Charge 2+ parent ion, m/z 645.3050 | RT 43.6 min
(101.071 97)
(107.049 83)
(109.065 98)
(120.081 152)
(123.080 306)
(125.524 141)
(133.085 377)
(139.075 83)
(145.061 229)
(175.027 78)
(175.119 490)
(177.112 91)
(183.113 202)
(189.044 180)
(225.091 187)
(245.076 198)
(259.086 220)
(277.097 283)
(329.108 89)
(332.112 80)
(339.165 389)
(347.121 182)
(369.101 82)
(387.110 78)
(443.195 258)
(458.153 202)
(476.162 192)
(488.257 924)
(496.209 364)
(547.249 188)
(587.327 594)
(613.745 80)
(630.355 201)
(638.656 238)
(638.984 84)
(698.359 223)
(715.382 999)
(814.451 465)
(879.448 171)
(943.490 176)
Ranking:
1. SGSDEVQVGQQR (confident)
PTMs: none
Theoretical neutral mass: 1288.6008 Da
Error: -4.1 ppm
Bond coverage: 7 of 11
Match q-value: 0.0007
Neutral mass: 1288.595 Da
Order not fixed by the main ion series: S1-G2, S3-D4, G9-Q11
Peak identities: 715.382 -> y6 | 488.257 -> y4 | 587.327 -> y5 | 175.119 -> y1 | 814.451 -> y7 | 145.061 -> b2 | 698.359 -> y6-NH3 | 458.153 -> b5-H2O | 245.076 -> internal DE | 476.162 -> b5 | 347.121 -> b4 | 943.490 -> y8 | 101.071 -> imm Q | 329.108 -> b4-H2O

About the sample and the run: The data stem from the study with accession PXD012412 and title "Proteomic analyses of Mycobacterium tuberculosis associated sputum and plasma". The study covers Mycobacterium tuberculosis and Homo sapiens. Proteomic survey of sputum and blood plasma from people with active tuberculosis, latent tuberculosis and healthy individuals, aiming to find biomarkers that distinguish infection outcomes. Conditions of this sample: material: blood plasma; extract: FASP tryptic digest. Proteolysis: trypsin. Note that the data were acquired on Q Exactive with HCD fragmentation.